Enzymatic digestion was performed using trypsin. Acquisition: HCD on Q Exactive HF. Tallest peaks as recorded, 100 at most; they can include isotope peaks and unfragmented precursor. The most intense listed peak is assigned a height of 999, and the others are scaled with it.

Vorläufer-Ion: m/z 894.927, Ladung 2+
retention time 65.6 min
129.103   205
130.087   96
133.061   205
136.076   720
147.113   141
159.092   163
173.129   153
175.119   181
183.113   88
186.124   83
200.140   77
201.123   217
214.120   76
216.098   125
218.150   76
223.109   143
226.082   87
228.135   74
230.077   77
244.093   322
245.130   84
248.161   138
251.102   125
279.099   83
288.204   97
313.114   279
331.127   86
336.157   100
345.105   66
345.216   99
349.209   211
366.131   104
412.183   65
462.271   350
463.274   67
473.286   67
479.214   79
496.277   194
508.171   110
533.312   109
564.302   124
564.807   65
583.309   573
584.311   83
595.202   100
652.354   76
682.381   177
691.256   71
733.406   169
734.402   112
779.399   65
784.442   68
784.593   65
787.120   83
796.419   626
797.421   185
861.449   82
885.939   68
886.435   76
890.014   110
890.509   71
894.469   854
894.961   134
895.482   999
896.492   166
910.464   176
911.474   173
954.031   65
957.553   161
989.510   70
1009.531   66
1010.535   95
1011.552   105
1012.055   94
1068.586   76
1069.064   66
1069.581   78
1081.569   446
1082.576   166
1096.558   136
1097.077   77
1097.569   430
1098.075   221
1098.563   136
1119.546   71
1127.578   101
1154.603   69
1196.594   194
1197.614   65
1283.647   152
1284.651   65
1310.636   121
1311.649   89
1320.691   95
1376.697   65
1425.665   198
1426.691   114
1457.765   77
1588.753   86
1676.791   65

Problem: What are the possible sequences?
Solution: ISYDNDWVNVSFTTK
P(correct): 0.99

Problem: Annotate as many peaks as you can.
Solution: 129.103 (y1-H2O) | 130.087 (y1-NH3) | 136.076 (immonium Y) | 147.113 (y1) | 159.092 (immonium W) | 173.129 (a2) | 183.113 (b2-H2O) | 201.123 (b2) | 248.161 (y2) | 336.157 (int(SFT)) | 345.105 (int(DND)) | 349.209 (y3) | 366.131 (int(SYD)) | 479.214 (b4) | 496.277 (y4) | 508.171 (int(YDND)) | 583.309 (y5) | 584.311 (y5+i) | 682.381 (y6) | 691.256 (b6-NH3) | 779.399 (y7-NH3) | 796.419 (y7) | 797.421 (y7+i) | 1081.569 (y9) | 1082.576 (y9+i) | 1196.594 (y10) | 1310.636 (y11) | 1311.649 (y11+i) | 1425.665 (y12)

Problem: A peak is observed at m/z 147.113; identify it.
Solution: Ion y1 is the peak at m/z 147.113: the last residue (K), charge 1+.